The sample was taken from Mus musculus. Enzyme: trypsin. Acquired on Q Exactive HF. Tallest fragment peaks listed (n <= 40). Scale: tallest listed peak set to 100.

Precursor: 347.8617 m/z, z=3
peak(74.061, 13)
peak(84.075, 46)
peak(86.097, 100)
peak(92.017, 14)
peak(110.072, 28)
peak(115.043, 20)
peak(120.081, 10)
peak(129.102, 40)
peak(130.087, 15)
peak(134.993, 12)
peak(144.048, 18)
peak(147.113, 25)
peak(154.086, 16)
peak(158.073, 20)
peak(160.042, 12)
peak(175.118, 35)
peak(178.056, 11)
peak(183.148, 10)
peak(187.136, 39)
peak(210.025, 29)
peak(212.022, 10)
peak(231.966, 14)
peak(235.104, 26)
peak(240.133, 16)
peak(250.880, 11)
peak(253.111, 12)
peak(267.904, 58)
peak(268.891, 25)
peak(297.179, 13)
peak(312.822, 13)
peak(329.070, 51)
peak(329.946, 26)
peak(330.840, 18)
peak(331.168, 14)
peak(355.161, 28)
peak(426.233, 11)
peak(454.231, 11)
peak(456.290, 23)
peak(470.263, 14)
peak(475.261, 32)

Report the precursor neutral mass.
Neutral mass: 1040.563 Da; formula: (m/z − 1.00728) × 3.

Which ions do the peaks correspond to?
* 147.113 = y1
* 74.061 = y1 2+
* 475.261 = y4
* 240.133 = b2
* 355.161 = b3
* 454.231 = b4
* 129.102 = y1-H2O
* 130.087 = y1-NH3
* 426.233 = a4
* 86.097 = Imm-L/I

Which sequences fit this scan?
[Gln->pyro-Glu]-QKDVLGDRK - 0.90

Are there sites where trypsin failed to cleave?
Yes; the enzyme missed 2, after K2 and R8.

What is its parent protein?
Unconventional myosin-Va (Myo5a, Q99104), residues 716 to 724.

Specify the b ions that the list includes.
b2, b3 and b4.